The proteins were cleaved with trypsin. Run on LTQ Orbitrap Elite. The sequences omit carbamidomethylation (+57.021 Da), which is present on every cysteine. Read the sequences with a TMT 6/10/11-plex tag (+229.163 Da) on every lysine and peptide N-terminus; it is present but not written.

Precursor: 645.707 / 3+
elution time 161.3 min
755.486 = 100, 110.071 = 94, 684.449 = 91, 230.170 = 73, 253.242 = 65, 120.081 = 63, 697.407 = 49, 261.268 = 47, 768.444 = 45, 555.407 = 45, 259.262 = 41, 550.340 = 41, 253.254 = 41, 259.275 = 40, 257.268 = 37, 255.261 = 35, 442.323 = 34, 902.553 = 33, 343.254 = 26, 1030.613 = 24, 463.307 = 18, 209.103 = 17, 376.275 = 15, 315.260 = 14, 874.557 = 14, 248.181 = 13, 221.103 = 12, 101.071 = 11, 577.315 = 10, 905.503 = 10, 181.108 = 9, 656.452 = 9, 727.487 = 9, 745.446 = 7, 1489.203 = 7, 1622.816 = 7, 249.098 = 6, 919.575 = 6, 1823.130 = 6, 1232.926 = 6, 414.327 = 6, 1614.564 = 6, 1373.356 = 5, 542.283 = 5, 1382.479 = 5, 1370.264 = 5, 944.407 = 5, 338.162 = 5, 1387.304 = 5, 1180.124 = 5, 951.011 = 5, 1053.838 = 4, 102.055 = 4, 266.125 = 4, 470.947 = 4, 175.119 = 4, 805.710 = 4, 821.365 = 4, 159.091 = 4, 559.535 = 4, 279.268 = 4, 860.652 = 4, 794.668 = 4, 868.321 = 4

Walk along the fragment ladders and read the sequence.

In neutral form, the 3+ precursor at m/z 645.707 has a mass of 1934.099 Da.

y series, C-terminal end first, starting from the mass of water plus a proton (19.018):
y1 376.275: +357.257 = K(+229.16)
y2 463.307: +87.032 = S
y3 550.340: +87.033 = S
y4 697.407: +147.067 = F
y5 768.444: +71.037 = A
y6 905.503: +137.059 = H
Subtract the last y ion from the whole peptide (MH+): 1029.60 = a gap, left open

Stepping through the b ions from the N-terminus, beginning from a proton (1.007):
b1 343.254: +342.247 = L/I with the terminal +229.16
b2 442.323: +99.069 = V
b3 555.407: +113.084 = L/I
b4 684.449: +129.042 = E
b5 755.486: +71.037 = A
b6 902.553: +147.067 = F
b7 1030.613: +128.060 = Q

Answer: the peptide is LVLEAFQHAFSSK, with calculated mass 1934.103 Da. The mass differences alone cannot distinguish L from I.

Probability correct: 99%
Labelled peaks:
755.49  b5
110.07  immonium H
684.45  b4
230.17  tag ion
120.08  immonium F
697.41  y4
768.44  y5
555.41  b3
550.34  y3
442.32  b2
902.55  b6
343.25  b1
1030.61  b7
463.31  y2
209.10  HA internal
376.28  y1
315.26  a1
874.56  a6
101.07  immonium Q
905.50  y6
181.11  HA-CO internal
656.45  a4
727.49  a5
414.33  a2
102.06  immonium E
266.13  QH internal